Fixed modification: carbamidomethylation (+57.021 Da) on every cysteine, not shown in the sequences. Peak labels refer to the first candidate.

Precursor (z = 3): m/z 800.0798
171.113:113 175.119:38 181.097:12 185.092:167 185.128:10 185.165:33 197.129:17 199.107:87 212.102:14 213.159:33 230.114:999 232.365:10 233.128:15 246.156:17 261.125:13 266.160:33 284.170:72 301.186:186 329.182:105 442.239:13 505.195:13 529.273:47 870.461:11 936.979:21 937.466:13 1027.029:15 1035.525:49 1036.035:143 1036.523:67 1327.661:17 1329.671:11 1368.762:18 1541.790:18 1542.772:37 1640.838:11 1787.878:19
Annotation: 171.11 = int. AV, 181.10 = int. PT-H2O, 185.17 = int. VL-CO, 197.13 = int. VP, 199.11 = int. PT, 212.10 = b3-H2O+, 213.16 = int. VL, 230.11 = b3+, 233.13 = int. PY-CO, 261.13 = int. PY, 266.16 = y2-H2O+, 284.17 = y2+, 301.19 = a4+, 329.18 = b4+, 442.24 = y4+, 529.27 = y5+, 870.46 = y8+, 1027.03 = y18-NH3++, 1035.53 = y18++
Likeliest peptide: SAAVPTPYEDLLRDVLESGTHK
Confidence in the match: high
Alternative assignments: none close
Modifications: none
Calculated mass: 2397.2176 Da
Share of listed intensity explained: 75%
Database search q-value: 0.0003
Neutral mass: 2397.218 Da
Residues the ladder does not order: S1-A3, P5-D14, V15-E17, G19-T20, H21-K22

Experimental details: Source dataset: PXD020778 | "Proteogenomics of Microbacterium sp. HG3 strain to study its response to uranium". The analysed material came from Microbacterium sp. Protease for the digest: trypsin. Instrument used: Q Exactive HF.